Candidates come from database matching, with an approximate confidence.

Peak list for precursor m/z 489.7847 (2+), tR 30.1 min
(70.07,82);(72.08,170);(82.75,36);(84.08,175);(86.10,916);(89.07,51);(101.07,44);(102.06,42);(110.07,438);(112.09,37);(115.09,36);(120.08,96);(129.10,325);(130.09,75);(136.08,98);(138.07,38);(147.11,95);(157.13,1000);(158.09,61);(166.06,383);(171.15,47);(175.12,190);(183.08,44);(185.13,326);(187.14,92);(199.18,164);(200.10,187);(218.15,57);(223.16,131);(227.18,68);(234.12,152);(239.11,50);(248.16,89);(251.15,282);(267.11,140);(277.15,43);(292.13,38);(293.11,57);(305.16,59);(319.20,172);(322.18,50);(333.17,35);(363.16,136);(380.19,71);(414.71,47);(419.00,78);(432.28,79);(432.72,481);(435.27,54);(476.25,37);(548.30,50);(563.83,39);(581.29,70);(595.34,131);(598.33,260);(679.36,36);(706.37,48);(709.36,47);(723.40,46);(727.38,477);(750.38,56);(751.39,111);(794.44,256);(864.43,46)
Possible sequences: {"AIAQYIATK": "very high"}
Formula: C45H75N11O13; Theoretical neutral mass: 977.5546 Da; Error: +0.3 ppm; Cleavages seen: 7 of 8; Source protein: GST N-terminal domain-containing protein (ASPBRDRAFT_35578, A0A1L9U2M5); Species: Aspergillus brasiliensis
Peak assignments: imm. K-17 at 84.08, imm. L/I at 86.10, imm. Q at 101.07, y1-18 at 129.10, y1-17 at 130.09, imm. Y at 136.08, y1 at 147.11, a2 at 157.13, b2 at 185.13, y2 at 248.16, y3 at 319.20, int. AQY at 363.16, y4 at 432.28, int. IAQY at 476.25, y5 at 595.34, y6-17 at 706.37, y6 at 723.40, y7 at 794.44
Likely also present: IHEYLFR/2 at m/z 489.26, with y1 at 175.12, b2 at 251.15, y2 at 322.18, b3 at 380.19, y4 at 598.33, y5 at 727.38, y6 at 864.43

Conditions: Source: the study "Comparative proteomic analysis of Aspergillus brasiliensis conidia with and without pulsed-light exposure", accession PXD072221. Biological source: Aspergillus brasiliensis CBS 101740. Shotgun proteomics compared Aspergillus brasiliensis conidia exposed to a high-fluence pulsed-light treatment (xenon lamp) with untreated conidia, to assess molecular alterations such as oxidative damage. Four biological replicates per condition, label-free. Proteins were cut into peptides with trypsin. Data acquired on Q Exactive HF.